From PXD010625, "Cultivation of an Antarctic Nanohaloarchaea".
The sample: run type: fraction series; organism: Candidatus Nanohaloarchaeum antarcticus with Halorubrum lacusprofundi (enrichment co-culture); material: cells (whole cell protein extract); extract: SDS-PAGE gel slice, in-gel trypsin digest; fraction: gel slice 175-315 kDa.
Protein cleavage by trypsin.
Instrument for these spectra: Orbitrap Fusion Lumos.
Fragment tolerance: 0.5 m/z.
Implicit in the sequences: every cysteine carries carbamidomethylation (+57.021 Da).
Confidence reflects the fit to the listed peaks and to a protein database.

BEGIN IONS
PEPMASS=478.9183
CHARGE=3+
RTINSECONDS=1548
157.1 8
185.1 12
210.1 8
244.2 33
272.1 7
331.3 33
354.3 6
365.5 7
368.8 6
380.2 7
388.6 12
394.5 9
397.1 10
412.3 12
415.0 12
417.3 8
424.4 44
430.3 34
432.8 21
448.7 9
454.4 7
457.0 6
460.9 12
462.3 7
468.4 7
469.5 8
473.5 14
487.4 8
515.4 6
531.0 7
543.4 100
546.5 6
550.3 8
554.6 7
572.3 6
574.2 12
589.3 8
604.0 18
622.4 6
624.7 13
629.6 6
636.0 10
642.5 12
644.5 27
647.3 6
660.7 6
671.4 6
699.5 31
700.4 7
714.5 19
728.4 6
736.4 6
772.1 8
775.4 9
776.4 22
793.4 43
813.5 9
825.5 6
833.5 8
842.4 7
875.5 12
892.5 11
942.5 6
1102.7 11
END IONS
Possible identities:
- FGKCENGVLVSPK | 0.99
Mods: only the fixed ones
Molecular formula: C63H103N17O19S
Explained intensity: 50%
Bond coverage: 10 of 12
Observed mass: 1433.733 Da
What each peak is:
y2+: 244.2
y3+: 331.3
y4+: 430.3
y5+: 543.4
y6+: 642.5
y7+: 699.5
y8+: 813.5
y9+: 942.5
y10+: 1102.7
y12++: 644.5
b5+: 622.4
b6+: 736.4
b6++: 368.8
b7+: 793.4
b7++: 397.1
b8+: 892.5
y4-H2O+: 412.3
b7-H2O+: 775.4
b7-NH3+: 776.4
y7+ M+1: 700.4